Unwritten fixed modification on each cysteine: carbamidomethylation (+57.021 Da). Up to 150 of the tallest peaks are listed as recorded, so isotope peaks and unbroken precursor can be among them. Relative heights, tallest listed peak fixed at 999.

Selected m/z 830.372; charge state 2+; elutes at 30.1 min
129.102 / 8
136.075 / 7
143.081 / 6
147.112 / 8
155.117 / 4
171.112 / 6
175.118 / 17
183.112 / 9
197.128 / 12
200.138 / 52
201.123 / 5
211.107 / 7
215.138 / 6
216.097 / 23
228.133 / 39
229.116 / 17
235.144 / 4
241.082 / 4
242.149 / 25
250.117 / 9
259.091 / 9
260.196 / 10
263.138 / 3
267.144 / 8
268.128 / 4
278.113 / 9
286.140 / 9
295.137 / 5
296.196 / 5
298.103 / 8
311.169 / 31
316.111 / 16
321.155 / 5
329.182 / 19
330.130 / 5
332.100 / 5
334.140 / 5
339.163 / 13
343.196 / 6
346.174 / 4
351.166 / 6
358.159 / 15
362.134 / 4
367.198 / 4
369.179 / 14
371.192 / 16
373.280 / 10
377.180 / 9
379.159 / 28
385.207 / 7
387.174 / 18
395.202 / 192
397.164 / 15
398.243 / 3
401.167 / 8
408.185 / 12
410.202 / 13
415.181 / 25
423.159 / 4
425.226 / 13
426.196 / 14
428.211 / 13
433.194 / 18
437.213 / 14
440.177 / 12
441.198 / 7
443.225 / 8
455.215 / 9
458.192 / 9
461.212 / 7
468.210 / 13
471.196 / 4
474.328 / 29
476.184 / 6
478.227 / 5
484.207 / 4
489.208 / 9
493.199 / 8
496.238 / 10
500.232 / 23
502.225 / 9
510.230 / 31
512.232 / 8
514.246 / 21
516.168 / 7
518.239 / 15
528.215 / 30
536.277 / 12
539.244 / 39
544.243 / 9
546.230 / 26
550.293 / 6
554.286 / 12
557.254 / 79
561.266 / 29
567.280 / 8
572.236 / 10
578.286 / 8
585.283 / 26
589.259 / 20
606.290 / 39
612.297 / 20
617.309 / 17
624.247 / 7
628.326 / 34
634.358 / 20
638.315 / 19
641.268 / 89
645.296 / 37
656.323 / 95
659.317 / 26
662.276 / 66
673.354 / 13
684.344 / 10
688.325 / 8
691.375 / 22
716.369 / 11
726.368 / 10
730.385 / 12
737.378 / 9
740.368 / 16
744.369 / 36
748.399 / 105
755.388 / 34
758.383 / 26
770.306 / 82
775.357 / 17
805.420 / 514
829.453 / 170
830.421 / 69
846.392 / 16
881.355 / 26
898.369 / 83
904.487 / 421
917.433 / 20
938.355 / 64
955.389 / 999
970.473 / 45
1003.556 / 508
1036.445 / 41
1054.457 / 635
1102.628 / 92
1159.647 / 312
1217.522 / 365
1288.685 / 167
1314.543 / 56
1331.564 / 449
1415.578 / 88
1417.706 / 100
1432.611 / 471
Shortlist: {"NLTNYVGQEMDGYR": "99%"}
Chemical formula: C70H106N20O25S; Order not shown by the fragments: N1-L2, G12-Y13
Ions assigned: 136.075 imm Y, 175.118 y1, 197.128 int. LT-H2O, 200.138 a2, 211.107 b2-NH3, 215.138 int. LT, 216.097 int. TN, 228.133 b2, 235.144 int. YV-CO, 250.117 int. NY-CO, 263.138 int. YV, 278.113 int. NY, 311.169 b3-H2O, 321.155 y2-NH3, 329.182 b3, 377.180 int. NYV, 379.159 int. TNY, 395.202 y3, 426.196 b4-NH3, 443.225 b4, 478.227 int. TNYV, 493.199 y4-NH3, 510.230 y4, 589.259 b5-NH3, 606.290 b5, 624.247 y5-NH3, 641.268 y5, 688.325 b6-NH3, 744.369 b7-H2O, 770.306 y6, 898.369 y7, 955.389 y8, 1036.445 y9-H2O, 1054.457 y9, 1217.522 y10, 1314.543 y11-NH3, 1331.564 y11, 1415.578 y12-NH3, 1432.611 y12
Probable second peptide in the scan: AAVEEGVVVGGGCTLLK (2+, m/z 829.94): 143.081 b2, 147.112 y1, 242.149 b3, 260.196 y2, 371.192 b4, 373.280 y3, 474.328 y4, 500.232 b5, 557.254 b6, 634.358 y5, 656.323 b7, 691.375 y6, 748.399 y7, 755.388 b8, 805.420 y8, 904.487 y9, 1003.556 y10, 1102.628 y11, 1159.647 y12, 1288.685 y13

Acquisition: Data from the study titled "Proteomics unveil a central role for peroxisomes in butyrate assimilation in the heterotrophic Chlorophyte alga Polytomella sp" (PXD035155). The sample under study is from Polytomella sp. SAG 198.80. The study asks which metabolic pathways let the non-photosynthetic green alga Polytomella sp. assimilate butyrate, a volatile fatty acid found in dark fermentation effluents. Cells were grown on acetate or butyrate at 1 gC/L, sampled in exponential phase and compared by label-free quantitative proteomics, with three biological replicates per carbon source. Sample details: strain: SAG 198.80; material: cells; medium: HBP medium with butyrate (1 gC/L); time: exponential growth phase. Protease for the digest: trypsin. The instrument was Q Exactive HF.